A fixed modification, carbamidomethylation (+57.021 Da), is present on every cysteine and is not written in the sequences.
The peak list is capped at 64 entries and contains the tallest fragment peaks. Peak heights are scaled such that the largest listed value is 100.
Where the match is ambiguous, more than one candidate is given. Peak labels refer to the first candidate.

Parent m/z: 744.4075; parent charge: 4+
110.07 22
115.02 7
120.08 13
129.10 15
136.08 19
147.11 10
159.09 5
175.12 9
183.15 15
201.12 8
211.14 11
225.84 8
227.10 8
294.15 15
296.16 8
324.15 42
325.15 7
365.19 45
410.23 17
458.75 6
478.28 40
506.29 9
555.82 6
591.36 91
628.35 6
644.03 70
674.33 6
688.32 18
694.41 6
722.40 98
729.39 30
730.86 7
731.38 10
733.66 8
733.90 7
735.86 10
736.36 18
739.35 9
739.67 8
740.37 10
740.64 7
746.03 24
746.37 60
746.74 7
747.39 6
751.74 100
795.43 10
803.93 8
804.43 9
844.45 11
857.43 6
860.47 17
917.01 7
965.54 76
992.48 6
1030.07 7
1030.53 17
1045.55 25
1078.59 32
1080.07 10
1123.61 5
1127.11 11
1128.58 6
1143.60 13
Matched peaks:
ion	m/z
y1 +K	147.11
y6	729.39
y9 +SVD	1030.53
y10 +I	1143.60
y13++ +NHV	747.39
y14++ +I	803.93
y15++ +I	860.47
y16++ +I	917.01
y17++ +P	965.54
y17+++	644.03
y18++ +E	1030.07
y19++ +P	1078.59
y20++ +P	1127.11
y20+++	751.74
y21+++ +M	795.43
b2 +(+43.01)-LH	294.15
b3 +A	365.19
b4 +L	478.28
b5 +L	591.36
b6 +M	722.40
b7++ +P	410.23
b8++ +P	458.75
b9 +E	1045.55
b11++ +PI	628.35
b20++	1123.61
a1	129.10
a6	694.41
internal PI-CO	183.15
internal IS	201.12
internal PI	211.14
internal PE	227.10
internal PPE	324.15
imm(H)	110.07
y14++ iso1	804.43
Top candidate: (+43.01)-LHALLMPPEPIIINHVISVDPNDQKK
Est. probability: 85%
Competing matches: something else (confidence 15%)
Mods: carbamylation on the N-terminus; Chemical formula: C134H220N36O38S; Precursor error: -3.4 ppm; Share of listed intensity explained: 73%; Backbone bonds with an ion: 16 of 25; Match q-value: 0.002; Precursor neutral mass: 2973.601 Da

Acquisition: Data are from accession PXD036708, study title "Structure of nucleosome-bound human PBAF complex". The sample is from Homo sapiens. Digested with trypsin. Fragmentation by HCD; spectra measured on Q Exactive.